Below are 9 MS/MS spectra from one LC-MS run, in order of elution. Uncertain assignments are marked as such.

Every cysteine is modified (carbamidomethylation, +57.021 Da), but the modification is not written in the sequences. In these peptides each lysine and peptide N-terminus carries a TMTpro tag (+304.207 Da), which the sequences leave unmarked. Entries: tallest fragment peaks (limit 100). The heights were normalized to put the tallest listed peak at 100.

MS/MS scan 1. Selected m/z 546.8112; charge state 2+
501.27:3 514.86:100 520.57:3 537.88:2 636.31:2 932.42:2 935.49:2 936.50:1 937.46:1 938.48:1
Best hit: M[+15.9949]ALPNAR, probability 60%; other, probability 40%
Ions assigned:
- 537.88: p-H2O^2+

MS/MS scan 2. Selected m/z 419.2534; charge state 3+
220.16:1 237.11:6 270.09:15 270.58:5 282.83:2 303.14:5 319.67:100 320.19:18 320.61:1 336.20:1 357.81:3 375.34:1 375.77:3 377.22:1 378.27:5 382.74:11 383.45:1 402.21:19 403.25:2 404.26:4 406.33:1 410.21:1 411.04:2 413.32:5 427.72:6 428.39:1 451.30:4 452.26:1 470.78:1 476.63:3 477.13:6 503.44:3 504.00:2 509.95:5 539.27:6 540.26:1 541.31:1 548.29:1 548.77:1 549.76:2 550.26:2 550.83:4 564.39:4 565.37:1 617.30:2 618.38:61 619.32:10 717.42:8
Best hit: VVDVHVQR, probability 99%
PTMs: only the fixed ones
Ions assigned:
- 319.67: y5^2+
- 618.38: b3
- 402.21: y3
- 270.09: y4^2+
- 619.32: b3 13C
- 717.42: b4
- 539.27: y4
- 427.72: b5^2+
- 303.14: y2
- 404.26: b1
- 503.44: b2
- 403.25: y3 13C
- 540.26: y4 13C

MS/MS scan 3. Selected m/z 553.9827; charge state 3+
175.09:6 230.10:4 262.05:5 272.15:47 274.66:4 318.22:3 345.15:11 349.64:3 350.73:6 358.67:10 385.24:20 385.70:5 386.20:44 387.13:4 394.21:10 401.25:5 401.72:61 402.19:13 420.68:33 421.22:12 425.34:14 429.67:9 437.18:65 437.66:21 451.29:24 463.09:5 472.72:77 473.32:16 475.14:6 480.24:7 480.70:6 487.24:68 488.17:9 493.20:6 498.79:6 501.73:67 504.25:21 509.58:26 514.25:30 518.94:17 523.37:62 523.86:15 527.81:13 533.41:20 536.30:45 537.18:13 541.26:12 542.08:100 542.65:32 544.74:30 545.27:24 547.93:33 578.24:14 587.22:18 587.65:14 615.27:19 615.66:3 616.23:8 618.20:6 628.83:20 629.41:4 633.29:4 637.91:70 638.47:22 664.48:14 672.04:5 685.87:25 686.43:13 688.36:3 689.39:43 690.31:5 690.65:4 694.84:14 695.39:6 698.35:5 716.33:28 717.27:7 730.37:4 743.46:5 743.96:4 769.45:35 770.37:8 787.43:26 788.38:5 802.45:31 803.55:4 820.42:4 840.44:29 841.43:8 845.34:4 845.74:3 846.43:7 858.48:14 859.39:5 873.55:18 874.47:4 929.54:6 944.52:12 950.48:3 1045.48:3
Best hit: VVDAIAATQTNPR, probability 99%
PTMs: only the fixed ones
Ions assigned:
- 472.72: b7^2+
- 637.91: b10^2+
- 487.24: y4
- 437.18: b6^2+
- 523.37: b8^2+
- 272.15: y2
- 386.20: y3
- 689.39: b4
- 547.93: p-H2O^3+
- 802.45: b5
- 514.25: b8-H2O^2+
- 840.44: y8-H2O
- 716.33: y6
- 787.43: y7
- 685.87: b11-H2O^2+
- 628.83: y12^2+ or b10-H2O^2+
- 615.27: y5
- 587.22: b9^2+
- 873.55: b6
- 858.48: y8
- 694.84: b11^2+
- 944.52: b7
- 358.67: y6^2+
- 394.21: y7^2+
- 429.67: y8^2+
- 488.17: y4 13C
- 841.43: y8-H2O 13C
- 717.27: y6 13C
- 175.09: y1
- 690.31: b4 13C
- 859.39: y8 13C
- 743.46: b12^2+
- 788.38: y7 13C
- 698.35: y6-H2O
- 387.13: y3 13C
- 874.47: b6 13C
- 803.55: b5 13C

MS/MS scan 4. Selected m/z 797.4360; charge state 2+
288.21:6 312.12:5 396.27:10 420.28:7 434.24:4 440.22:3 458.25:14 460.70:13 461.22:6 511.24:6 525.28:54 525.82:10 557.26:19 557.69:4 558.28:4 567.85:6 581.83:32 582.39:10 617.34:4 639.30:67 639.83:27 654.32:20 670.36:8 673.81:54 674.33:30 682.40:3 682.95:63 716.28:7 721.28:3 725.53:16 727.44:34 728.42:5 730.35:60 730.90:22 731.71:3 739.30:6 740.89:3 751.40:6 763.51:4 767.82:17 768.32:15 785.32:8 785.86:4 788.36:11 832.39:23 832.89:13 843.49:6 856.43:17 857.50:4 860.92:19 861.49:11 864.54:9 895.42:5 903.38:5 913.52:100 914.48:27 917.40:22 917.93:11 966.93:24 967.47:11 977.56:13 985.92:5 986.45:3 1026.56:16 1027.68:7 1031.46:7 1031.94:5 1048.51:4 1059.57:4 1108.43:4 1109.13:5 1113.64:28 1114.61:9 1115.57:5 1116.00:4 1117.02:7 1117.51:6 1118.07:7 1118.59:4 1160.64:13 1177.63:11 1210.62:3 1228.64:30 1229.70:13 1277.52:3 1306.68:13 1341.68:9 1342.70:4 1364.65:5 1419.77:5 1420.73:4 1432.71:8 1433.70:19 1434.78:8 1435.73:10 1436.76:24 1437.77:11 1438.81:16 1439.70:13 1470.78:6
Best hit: ETSELIAEELR, probability 90%
PTMs: only the fixed ones
Ions assigned:
- 730.35: y6
- 977.56: b6
- 1306.68: b9
- 1160.64: y10
- 1177.63: b8
- 788.36: p-H2O^2+
- 864.54: b5
- 751.40: b4
- 843.49: y7
- 288.21: y2
- 1419.77: b10
- 1048.51: b7
- 1059.57: y9
- 1420.73: b10 13C
- 434.24: b1
- 617.34: y5

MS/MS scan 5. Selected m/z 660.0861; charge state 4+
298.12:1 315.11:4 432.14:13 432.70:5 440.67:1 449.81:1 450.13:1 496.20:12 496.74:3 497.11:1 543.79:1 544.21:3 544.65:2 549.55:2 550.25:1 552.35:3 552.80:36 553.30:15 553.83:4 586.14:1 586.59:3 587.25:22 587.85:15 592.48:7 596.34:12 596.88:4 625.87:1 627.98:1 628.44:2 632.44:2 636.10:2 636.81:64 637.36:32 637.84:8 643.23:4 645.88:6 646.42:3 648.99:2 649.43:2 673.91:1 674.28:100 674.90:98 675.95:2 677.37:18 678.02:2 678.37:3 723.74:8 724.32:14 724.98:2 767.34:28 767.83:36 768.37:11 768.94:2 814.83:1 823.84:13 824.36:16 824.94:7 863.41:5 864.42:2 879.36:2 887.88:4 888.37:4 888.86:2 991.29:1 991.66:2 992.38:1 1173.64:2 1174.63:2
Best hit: DSGLWQLSVPYRPEQGESER, probability 90%
PTMs: only the fixed ones
Ions assigned:
- 674.28: y11^2+
- 767.83: y13^2+
- 552.80: b7^2+
- 677.37: b4
- 824.36: y14^2+
- 724.32: y12^2+
- 432.14: b5^2+
- 596.34: b8^2+
- 496.20: b6^2+
- 592.48: y15^3+
- 863.41: b5
- 887.88: y15^2+
- 864.42: b5 13C
- 1173.64: b8-H2O
- 991.66: b6
- 1174.63: b8-H2O 13C

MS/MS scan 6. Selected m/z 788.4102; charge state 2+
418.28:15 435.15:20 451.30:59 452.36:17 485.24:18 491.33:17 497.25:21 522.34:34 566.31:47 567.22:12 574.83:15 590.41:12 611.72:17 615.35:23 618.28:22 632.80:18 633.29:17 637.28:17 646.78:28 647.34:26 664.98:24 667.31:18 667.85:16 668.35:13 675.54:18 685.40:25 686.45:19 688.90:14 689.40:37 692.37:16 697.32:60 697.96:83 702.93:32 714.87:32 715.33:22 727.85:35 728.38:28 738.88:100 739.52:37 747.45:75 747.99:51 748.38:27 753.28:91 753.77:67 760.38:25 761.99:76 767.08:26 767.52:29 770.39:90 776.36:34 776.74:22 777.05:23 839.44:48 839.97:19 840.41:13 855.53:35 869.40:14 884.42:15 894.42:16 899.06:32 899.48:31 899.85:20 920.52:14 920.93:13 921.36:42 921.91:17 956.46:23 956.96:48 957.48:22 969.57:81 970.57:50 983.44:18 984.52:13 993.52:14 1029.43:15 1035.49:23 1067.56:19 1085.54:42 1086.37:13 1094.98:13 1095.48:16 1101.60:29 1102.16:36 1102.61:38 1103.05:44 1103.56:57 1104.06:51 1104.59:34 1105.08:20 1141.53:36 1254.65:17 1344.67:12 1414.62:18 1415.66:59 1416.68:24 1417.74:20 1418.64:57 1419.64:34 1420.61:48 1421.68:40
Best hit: WTEYGAELFR, probability 90%
PTMs: only the fixed ones
Ions assigned:
- 1085.54: y9
- 1141.53: b7
- 855.53: y7
- 618.28: y5-NH3
- 435.15: y3
- 1067.56: y9-H2O
- 491.33: b1
- 1254.65: b8
- 692.37: y6
- 884.42: b4
- 418.28: y3-NH3
- 1086.37: y9 13C

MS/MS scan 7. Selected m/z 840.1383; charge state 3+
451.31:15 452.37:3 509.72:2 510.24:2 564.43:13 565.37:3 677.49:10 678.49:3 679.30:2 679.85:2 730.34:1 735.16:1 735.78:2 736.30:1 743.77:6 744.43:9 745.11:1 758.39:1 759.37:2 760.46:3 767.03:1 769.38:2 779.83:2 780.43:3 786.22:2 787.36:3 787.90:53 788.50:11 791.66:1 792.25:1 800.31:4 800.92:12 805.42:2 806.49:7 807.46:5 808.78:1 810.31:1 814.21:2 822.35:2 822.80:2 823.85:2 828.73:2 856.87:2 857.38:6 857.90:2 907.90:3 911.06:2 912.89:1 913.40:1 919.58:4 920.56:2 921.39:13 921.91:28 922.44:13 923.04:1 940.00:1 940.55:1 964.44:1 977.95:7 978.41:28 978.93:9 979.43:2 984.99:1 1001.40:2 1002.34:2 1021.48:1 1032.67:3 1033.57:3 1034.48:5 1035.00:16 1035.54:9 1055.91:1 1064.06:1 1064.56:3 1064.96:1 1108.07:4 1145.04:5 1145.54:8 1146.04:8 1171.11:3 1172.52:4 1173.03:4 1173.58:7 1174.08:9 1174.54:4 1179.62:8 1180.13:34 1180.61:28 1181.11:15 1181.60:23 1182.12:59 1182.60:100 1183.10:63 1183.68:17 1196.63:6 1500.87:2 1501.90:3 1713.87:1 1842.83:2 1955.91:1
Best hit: SCFYRPQNELLELLK, probability 90%
PTMs: only the fixed ones
Ions assigned:
- 921.91: b12^2+
- 978.41: b13^2+
- 1035.00: b14^2+
- 451.31: y1
- 564.43: y2
- 788.50: y4-H2O
- 677.49: y3
- 806.49: y4
- 743.77: b9^2+
- 807.46: y4 13C
- 800.31: b10^2+
- 919.58: y5
- 678.49: y3 13C
- 565.37: y2 13C
- 452.37: y1 13C
- 1032.67: y6
- 1001.40: b5-NH3
- 856.87: b11^2+
- 1002.34: b5-NH3 13C
- 920.56: y5 13C

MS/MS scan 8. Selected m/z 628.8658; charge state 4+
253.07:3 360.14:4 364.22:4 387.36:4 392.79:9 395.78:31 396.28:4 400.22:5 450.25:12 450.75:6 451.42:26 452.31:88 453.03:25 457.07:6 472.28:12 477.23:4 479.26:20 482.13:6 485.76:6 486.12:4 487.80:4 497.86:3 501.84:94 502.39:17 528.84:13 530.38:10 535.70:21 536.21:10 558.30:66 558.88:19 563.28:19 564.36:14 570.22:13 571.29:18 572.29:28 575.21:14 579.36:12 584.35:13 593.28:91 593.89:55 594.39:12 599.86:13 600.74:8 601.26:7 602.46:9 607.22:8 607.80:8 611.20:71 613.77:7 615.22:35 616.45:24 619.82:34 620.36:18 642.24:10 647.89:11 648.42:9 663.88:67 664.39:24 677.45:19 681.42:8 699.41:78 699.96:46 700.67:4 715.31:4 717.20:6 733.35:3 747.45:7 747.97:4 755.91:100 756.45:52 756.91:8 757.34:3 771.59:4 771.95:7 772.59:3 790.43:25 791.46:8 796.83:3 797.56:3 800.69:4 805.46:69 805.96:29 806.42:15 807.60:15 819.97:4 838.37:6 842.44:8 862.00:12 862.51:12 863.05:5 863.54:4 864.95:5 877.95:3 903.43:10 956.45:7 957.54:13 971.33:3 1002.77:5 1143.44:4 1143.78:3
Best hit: ATAELLVIAQDLADGRVPVTR, probability 99%
PTMs: only the fixed ones
Ions assigned:
- 755.91: y14^2+
- 699.41: y13^2+
- 805.46: y15^2+
- 663.88: y12^2+
- 790.43: b5
- 677.45: b4
- 571.29: y5
- 807.60: b13^2+
- 575.21: y16^3+
- 599.86: y11^2+
- 472.28: y4
- 450.25: y8^2+
- 862.00: y16^2+
- 530.38: b3-H2O
- 903.43: b6
- 392.79: y7^2+
- 791.46: b5 13C
- 771.95: b12^2+
- 1002.77: b7
- 864.95: b14^2+
- 477.23: b2

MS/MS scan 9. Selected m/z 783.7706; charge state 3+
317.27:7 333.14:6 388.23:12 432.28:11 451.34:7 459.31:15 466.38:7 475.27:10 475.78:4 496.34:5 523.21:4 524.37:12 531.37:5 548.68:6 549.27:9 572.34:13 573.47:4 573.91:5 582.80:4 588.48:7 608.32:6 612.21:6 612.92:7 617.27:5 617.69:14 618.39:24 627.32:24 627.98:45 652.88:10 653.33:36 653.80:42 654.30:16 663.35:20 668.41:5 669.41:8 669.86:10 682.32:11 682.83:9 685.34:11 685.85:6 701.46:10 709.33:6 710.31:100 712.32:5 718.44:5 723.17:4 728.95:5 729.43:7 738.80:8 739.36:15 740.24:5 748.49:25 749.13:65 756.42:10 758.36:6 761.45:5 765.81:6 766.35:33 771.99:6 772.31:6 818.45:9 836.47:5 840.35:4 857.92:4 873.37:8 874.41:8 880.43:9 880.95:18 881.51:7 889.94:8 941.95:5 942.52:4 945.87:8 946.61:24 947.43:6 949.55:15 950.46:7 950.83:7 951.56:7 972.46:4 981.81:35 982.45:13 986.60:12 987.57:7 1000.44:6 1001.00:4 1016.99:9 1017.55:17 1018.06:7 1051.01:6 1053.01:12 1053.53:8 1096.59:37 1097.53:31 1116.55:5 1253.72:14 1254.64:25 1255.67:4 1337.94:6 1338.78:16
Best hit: DTLDSLFPGLLDSVLAAAAR, probability 99%
PTMs: only the fixed ones
Ions assigned:
- 1096.59: b7
- 653.33: y7-H2O
- 981.81: b16^2+
- 1097.53: b7 13C
- 748.49: y15-H2O^2+
- 627.32: y13^2+
- 618.39: y13-H2O^2+
- 1017.55: b17^2+
- 949.55: b6
- 459.31: y5
- 1253.72: y13
- 572.34: y6
- 388.23: y4
- 986.60: y10
- 682.32: b10^2+
- 475.27: b6^2+
- 818.45: b5-H2O
- 880.43: b14-H2O^2+
- 738.80: b11^2+
- 873.37: y9
- 317.27: y3
- 987.57: y10 13C
- 950.46: b6 13C
- 758.36: y8
- 836.47: b5
- 573.47: y6 13C

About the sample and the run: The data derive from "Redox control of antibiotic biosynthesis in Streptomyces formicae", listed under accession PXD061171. The biological source of the sample is Streptomyces formicae. enzyme=trypsin. Peptides were fragmented with CID and the spectra were recorded on Orbitrap Eclipse. Fragment tolerance: 0.5 m/z.